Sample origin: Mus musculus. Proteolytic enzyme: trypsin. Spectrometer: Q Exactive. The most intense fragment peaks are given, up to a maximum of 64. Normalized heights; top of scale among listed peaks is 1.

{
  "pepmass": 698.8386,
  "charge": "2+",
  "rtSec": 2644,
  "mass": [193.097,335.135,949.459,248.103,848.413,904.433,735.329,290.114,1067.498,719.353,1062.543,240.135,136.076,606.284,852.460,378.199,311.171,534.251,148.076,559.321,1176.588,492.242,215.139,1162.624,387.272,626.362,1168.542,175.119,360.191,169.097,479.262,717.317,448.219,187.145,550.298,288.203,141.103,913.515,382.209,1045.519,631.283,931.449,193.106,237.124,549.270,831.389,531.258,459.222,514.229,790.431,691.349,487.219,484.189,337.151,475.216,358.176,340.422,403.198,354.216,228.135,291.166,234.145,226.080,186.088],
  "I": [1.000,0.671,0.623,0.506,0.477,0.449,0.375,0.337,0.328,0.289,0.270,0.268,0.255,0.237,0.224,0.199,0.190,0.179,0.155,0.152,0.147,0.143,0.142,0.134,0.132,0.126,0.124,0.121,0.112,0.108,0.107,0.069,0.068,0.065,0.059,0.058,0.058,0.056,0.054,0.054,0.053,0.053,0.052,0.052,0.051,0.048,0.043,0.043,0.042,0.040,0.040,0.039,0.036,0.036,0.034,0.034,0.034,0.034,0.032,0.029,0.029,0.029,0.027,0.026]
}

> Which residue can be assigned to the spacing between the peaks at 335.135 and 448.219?
Measured gap 113.084 versus residue mass 113.084: a match to leucine or isoleucine (L/I).

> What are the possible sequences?
1. (cam)-YNLTLENNSGSK - good, 90%

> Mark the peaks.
[(136.076, "Imm-Y"), (187.145, "int. LT-CO"), (193.097, "a1"), (215.139, "int. LT"), (228.135, "int. NL"), (234.145, "y2"), (291.166, "y3"), (335.135, "b2"), (360.191, "y4-H2O"), (378.199, "y4"), (448.219, "b3"), (475.216, "y5-NH3"), (492.242, "y5"), (531.258, "b4-H2O"), (549.270, "b4"), (606.284, "y6"), (717.317, "y7-H2O"), (735.329, "y7"), (831.389, "y8-NH3"), (848.413, "y8"), (931.449, "y9-H2O"), (949.459, "y9"), (1045.519, "y10-NH3"), (1062.543, "y10"), (1176.588, "y11")]

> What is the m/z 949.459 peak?
m/z 949.459 represents y9, namely the last 9 residues (TLENNSGSK), charge 1+.